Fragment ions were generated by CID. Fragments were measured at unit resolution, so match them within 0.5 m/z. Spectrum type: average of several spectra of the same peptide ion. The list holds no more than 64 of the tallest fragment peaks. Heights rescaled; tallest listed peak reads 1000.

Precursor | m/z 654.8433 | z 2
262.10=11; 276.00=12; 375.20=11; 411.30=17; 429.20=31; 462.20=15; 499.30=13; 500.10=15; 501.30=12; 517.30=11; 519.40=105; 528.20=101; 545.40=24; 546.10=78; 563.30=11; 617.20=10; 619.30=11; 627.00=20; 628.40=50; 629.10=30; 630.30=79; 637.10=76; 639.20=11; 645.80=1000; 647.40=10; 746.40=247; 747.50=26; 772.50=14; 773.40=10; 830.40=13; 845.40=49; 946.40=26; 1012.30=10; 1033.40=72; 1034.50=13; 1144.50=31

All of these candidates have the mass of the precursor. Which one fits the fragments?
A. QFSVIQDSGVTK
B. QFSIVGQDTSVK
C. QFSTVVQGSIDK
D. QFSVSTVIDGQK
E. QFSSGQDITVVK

Selected: C, QFSTVVQGSIDK.

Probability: 0.99
Annotation: y2 at 262.10; y3 at 375.20; y4 at 462.20; y5 at 519.40; b5-H2O at 545.40; b5-NH3 at 546.10; y6-H2O at 629.10; y6-NH3 at 630.30; precursor-H2O 2+ at 645.80; y7 at 746.40; y7 iso1 at 747.50; y8 at 845.40; y9 at 946.40; y10 at 1033.40; y10 iso1 at 1034.50; b11-H2O at 1144.50